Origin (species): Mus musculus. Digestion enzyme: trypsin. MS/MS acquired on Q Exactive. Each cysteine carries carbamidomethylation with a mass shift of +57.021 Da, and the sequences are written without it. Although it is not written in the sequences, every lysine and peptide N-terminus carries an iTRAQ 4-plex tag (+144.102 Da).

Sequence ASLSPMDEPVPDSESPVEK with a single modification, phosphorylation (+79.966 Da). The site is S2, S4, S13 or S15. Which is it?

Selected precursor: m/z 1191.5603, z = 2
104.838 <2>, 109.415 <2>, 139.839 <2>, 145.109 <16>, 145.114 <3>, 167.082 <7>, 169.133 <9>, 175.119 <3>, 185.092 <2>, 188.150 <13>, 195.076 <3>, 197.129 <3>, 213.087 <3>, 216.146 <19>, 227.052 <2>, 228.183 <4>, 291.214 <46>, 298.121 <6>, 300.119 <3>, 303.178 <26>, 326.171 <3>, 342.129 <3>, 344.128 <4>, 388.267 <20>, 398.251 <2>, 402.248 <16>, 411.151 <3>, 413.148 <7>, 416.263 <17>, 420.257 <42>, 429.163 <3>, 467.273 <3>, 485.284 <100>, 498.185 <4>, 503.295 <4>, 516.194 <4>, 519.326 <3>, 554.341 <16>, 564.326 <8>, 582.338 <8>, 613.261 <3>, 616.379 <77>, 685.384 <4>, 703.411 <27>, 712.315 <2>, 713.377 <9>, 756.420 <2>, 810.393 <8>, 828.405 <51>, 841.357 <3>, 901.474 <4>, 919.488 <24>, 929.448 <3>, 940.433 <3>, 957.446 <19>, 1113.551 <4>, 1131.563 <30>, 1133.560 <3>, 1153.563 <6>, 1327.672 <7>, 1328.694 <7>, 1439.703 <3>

The modification is located at S4, i.e. ASLS(ph)PMDEPVPDSESPVEK. For b2 at 303.178 and b3 at 416.263, S4 gives a match and placement on S2 gives none. It is S4, and not S13, that fits y7 at 919.488 and y9 at 1131.563. There is a fit between y5 at 703.411, y7 at 919.488 and y9 at 1131.563 and S4, and none between y5 at 703.411, y7 at 919.488 and y9 at 1131.563 and S15.

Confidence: 0.99
Marked peaks:
* 145.109 = whole tag
* 167.082 = int SP-18
* 169.133 = int PV-28
* 185.092 = int SP
* 188.150 = a1
* 197.129 = int PV
* 213.087 = int PD
* 216.146 = b1
* 291.214 = y1
* 300.119 = int PDS
* 303.178 = b2
* 326.171 = int EPV
* 342.129 = int DEP
* 344.128 = int PMD
* 388.267 = a3
* 398.251 = b3-18
* 402.248 = y2-18
* 416.263 = b3
* 420.257 = y2
* 429.163 = int PDSE
* 485.284 = b4-98
* 516.194 = int PDSES
* 519.326 = y3
* 582.338 = b5-98
* 616.379 = y4
* 703.411 = y5
* 713.377 = b6-98
* 828.405 = b7-98
* 901.474 = y7-18
* 919.488 = y7
* 957.446 = b8-98
* 1113.551 = y9-18
* 1131.563 = y9
* 1153.563 = b10-98
* 1439.703 = y12-17